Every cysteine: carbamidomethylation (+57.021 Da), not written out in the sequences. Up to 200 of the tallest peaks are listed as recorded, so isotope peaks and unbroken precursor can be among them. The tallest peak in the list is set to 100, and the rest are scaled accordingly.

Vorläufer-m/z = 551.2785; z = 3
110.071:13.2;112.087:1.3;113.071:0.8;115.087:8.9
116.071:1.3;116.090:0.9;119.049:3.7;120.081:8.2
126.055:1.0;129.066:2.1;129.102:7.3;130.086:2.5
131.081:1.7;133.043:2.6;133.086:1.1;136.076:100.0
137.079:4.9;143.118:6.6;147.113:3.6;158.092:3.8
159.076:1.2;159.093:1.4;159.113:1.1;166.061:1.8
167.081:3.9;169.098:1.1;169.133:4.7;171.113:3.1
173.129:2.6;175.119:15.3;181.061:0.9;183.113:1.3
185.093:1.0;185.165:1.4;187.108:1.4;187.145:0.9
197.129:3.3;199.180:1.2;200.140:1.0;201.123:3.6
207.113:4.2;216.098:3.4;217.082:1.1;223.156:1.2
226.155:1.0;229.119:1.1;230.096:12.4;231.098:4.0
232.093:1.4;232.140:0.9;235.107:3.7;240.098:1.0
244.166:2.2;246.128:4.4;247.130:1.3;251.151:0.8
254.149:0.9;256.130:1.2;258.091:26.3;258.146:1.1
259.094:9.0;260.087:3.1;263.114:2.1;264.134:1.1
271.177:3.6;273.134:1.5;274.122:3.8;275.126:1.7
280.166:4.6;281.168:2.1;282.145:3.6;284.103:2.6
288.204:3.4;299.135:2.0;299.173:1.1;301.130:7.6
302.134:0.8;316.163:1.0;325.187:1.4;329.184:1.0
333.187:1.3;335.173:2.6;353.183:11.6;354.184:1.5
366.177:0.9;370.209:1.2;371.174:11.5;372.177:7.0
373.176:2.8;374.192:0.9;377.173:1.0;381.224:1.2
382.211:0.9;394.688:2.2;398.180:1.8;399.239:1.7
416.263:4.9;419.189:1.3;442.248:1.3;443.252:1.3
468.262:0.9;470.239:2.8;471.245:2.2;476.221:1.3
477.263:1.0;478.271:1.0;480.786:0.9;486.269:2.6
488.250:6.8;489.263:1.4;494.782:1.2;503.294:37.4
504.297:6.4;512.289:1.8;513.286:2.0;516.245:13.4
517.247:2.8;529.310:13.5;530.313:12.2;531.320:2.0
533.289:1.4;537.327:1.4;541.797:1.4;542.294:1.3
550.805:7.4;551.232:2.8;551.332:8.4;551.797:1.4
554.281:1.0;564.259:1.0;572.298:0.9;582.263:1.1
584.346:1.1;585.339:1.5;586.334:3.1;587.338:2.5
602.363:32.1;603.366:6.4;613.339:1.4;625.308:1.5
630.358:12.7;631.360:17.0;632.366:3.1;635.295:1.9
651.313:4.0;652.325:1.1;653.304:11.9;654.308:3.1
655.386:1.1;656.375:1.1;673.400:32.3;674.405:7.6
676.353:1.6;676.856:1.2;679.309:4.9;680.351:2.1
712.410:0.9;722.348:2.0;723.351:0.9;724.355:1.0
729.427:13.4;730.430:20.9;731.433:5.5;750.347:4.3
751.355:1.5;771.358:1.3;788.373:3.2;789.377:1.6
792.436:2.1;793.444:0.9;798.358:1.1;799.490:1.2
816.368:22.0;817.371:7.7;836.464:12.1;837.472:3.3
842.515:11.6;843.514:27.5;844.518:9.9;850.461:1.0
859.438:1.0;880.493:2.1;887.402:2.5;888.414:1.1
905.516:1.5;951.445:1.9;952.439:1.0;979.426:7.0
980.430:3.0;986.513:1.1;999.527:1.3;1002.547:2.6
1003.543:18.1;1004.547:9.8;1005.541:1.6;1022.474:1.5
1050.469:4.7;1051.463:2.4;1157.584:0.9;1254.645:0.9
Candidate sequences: {"YHPPSAYYAVSQLR": "firm"}
Modifications: none
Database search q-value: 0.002
From protein: Laminin subunit beta-3 (LAMB3, Q13751)
Location: 232-245
Neutral mass: 1650.814 Da
Fragment assignments: 110.071 imm H, 112.087 imm R-17, 131.081 internal SA-28, 136.076 imm Y, 137.079 imm Y 13C, 143.118 internal AV-28, 158.092 y1-17, 159.076 internal SA, 159.113 internal VS-28, 167.081 internal PS-18, 169.098 internal VS-18, 171.113 internal AV, 175.119 y1, 185.093 internal PS, 187.108 internal VS, 207.113 internal AY-28, 216.098 internal SQ, 235.107 internal AY, 256.130 internal PSA, 258.146 internal AVS, 264.134 internal PPS-18, 271.177 y2-17, 273.134 a2, 282.145 internal PPS, 288.204 y2, 301.130 b2, 302.134 b2 13C, 329.184 internal SQL, 353.183 internal PPSA, 354.184 internal PPSA 13C, 398.180 b3, 399.239 y3-17, 416.263 y3, 486.269 y4-17, 503.294 y4, 504.297 y4 13C, 516.245 internal PPSAY, 517.247 internal PPSAY 13C, 564.259 b5-18, 582.263 b5, 584.346 y5-18, 585.339 y5-17, 602.363 y5, 603.366 y5 13C, 625.308 a6, 635.295 b6-18, 653.304 b6, 654.308 b6 13C, 655.386 y6-18, 656.375 y6-17, 673.400 y6, 674.405 y6 13C, 676.353 y12^2, 676.856 y12^2 13C, 679.309 internal PPSAYY, 788.373 a7, 789.377 a7 13C, 798.358 b7-18, 816.368 b7, 817.371 b7 13C, 836.464 y7, 837.472 y7 13C, 979.426 b8, 980.430 b8 13C, 999.527 y8, 1022.474 a9, 1050.469 b9, 1051.463 b9 13C, 1254.645 y11

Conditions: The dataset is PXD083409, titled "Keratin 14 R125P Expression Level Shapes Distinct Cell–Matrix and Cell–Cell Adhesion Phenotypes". The origin of the sample is Homo sapiens. Digest: trypsin. Instrument for these spectra: Q Exactive HF.